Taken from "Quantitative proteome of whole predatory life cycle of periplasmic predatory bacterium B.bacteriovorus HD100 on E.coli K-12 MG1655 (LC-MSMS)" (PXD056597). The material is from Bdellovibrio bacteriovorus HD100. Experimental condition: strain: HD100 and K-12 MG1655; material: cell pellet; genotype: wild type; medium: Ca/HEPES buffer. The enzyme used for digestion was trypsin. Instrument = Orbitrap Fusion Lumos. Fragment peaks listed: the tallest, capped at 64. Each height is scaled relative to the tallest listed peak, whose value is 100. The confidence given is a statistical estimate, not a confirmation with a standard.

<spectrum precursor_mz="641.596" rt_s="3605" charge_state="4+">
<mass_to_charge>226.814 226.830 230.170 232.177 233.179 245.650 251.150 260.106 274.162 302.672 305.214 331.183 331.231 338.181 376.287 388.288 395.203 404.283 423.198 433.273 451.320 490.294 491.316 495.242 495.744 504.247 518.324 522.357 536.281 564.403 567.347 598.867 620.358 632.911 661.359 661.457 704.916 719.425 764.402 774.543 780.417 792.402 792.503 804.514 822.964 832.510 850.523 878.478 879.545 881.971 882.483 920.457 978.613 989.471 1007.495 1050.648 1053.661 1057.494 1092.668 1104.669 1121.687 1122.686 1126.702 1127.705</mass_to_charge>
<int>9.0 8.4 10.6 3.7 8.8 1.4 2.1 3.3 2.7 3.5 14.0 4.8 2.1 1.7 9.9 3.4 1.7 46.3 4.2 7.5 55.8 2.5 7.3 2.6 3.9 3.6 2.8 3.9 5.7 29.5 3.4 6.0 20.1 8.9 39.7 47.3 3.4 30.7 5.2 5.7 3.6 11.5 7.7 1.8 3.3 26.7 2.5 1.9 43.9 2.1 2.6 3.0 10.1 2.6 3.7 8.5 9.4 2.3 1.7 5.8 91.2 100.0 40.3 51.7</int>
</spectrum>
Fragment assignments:
mz,ion
305.214,whole tag
331.231,y3^2
338.181,int SHL
423.198,int PTSH
433.273,b1
451.320,y1
490.294,b2
536.281,int PTSHL
564.403,y2
598.867,y8^2
661.359,b5
661.457,y3
704.916,y10-17^2
764.402,a6
774.543,y4
792.402,b6
920.457,b7
989.471,b8-18
1007.495,b8
Matches:
1. (tmtpro)-QGGGGMQSMQTPTSHLPIK(tmtpro) (prob. 99%)
Modified residues: a TMTpro tag on the N-terminus and a TMTpro tag on K19 | Chemical formula: C97[13C]14H185N27[15N]4O33S2 | Intensity explained: 29% | Backbone bonds with an ion: 11 of 18 | Protein: Protein translocase subunit SecY (secY, Q6MJ32) | Protein's organism: Bdellovibrio bacteriovorus | Measured neutral mass: 2562.355 Da